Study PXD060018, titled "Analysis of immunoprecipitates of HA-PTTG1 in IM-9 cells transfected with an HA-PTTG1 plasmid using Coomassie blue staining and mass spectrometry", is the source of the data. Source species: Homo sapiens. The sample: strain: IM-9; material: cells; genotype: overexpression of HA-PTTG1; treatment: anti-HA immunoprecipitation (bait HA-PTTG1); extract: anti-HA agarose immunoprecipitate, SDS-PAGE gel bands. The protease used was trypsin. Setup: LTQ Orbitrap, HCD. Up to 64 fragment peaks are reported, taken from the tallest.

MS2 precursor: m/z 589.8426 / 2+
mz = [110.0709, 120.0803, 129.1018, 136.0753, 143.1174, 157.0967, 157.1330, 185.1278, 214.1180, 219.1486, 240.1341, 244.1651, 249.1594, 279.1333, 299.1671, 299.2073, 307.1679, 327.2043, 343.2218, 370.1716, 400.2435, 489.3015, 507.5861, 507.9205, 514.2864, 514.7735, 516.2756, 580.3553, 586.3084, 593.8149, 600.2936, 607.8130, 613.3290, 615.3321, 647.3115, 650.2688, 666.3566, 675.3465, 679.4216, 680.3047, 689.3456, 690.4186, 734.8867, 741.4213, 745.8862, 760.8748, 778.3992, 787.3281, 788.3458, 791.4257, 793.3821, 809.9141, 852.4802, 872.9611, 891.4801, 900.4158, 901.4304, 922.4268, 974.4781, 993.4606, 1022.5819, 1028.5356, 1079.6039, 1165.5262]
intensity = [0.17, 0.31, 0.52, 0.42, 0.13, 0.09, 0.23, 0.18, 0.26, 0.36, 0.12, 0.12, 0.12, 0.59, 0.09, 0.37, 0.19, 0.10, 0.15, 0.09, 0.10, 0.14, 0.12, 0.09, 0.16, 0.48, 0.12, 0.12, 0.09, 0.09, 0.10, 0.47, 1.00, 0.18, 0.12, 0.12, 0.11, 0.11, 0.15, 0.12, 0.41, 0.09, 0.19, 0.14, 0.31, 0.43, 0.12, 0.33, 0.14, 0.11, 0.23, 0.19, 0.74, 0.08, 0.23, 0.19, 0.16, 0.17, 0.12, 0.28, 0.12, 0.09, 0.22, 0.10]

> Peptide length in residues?
11 amino acid residues.

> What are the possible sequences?
VGGIYTVLQTK
Chance of being right: 0.99

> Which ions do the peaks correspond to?
489.30 y4, 852.48 y7, 1022.58 y9, 1079.60 y10, 157.10 b2, 214.12 b3, 327.20 b4, 129.10 a2, 299.21 a4, 136.08 Imm-Y

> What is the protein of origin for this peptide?
Glycogen [starch] synthase, muscle (GYS1, P13807), residues 40 to 50; it is shared, with other genes numbering 1.

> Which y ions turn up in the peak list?
y4, y7, y9 and y10.